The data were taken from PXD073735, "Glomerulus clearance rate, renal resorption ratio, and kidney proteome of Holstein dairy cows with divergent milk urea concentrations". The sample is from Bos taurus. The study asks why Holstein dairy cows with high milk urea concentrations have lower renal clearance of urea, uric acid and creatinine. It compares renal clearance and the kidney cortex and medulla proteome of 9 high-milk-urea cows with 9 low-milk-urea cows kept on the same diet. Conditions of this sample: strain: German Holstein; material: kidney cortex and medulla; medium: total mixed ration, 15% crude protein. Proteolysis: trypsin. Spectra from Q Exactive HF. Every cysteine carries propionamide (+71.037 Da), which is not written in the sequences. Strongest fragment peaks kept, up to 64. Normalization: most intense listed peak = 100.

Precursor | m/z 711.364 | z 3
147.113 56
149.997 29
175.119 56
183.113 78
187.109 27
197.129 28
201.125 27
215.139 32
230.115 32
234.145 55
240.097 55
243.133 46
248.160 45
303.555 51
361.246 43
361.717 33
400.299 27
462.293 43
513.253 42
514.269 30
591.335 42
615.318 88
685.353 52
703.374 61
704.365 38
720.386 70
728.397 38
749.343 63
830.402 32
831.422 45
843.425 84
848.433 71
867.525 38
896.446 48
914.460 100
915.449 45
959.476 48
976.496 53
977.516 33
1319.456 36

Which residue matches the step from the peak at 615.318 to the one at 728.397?
The difference is 113.079, which corresponds to leucine or isoleucine (L/I), residue mass 113.084.

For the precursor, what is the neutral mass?
The calculation (m/z − 1.00728) × 3 returns 2131.070 Da.

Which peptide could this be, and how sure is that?
TPM[Oxidation]GIVLDALEQQEETITK (0.99)

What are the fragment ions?
y1 (147.113), y2 (248.160), y3 (361.246), y4 (462.293), y5 (591.335), y6 (720.386), y7 (848.433), y8 (976.496), b6 (615.318), b7 (728.397), b8 (843.425), b9 (914.460), y7-NH3 (831.422), y8-NH3 (959.476), b9-H2O (896.446), int(TI-H2O) (197.129), int(TI) (215.139), int(LE) (243.133), int(PM[Oxidation]GIV) (514.269)

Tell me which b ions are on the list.
b6, b7, b8 and b9.